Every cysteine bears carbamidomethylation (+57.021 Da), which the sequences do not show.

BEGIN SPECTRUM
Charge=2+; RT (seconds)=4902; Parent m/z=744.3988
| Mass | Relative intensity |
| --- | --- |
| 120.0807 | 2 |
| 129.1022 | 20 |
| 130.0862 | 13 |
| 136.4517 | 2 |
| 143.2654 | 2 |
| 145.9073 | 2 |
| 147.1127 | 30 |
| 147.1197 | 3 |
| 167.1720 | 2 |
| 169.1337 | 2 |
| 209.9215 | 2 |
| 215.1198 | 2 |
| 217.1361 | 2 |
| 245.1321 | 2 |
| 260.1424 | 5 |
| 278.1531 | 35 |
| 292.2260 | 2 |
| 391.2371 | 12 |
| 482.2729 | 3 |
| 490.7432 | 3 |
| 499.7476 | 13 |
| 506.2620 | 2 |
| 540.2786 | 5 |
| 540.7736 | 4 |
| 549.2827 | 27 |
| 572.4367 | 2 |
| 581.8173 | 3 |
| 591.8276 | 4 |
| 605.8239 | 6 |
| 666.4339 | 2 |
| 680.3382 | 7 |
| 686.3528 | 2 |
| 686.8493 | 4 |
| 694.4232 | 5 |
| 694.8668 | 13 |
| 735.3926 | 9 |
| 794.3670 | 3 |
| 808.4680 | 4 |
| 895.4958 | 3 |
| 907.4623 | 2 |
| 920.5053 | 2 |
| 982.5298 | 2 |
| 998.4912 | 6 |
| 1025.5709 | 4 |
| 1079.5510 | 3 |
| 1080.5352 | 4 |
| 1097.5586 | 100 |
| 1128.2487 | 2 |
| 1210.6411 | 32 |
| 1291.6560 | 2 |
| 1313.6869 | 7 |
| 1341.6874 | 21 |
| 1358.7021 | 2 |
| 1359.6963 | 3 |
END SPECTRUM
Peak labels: 147.11 y1; 278.15 y2; 391.24 y3; 506.26 y4; 794.37 y7; 907.46 y8; 581.82 y10²⁺; 1291.66 y11; 694.87 y12²⁺; 482.27 b4; 694.42 b6; 808.47 b7; 895.50 b8; 982.53 b9; 1097.56 b10; 549.28 b10²⁺; 1210.64 b11; 605.82 b11²⁺; 1341.69 b12; 129.10 y1-H2O; 130.09 y1-NH3; 260.14 y2-H2O; 686.35 y12-NH3²⁺; 1079.55 b10-H2O; 1080.54 b10-NH3; 540.28 b10-H2O²⁺; 540.77 b10-NH3²⁺; 169.13 a2; 666.43 a6; 1313.69 a12; 735.39 parent-H2O²⁺; 217.14 internal-IM-CO; 245.13 internal-IM
Candidate peptides: {"VPERVLNSSDIMK": "very strong"}
Calculated monoisotopic mass: 1486.7814 Da | Precursor error: +1.1 ppm | Matched intensity: 84% | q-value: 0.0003 | Source protein: Kinesin-like protein KIF20B isoform X1 (LOC113499871, A0A7E5W7P1) | Residues: 862-874 | Species: Trichoplusia ni | Observed mass: 1486.783 Da | Cleavage: one end was not made by the enzyme | Order not fixed by the main ion series: none

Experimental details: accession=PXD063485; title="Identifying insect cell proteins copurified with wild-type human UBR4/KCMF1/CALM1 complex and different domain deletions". Species of origin: Trichoplusia ni. Peptides were produced with trypsin as the protease. Peptides were fragmented with HCD and the spectra were recorded on Orbitrap Exploris 480.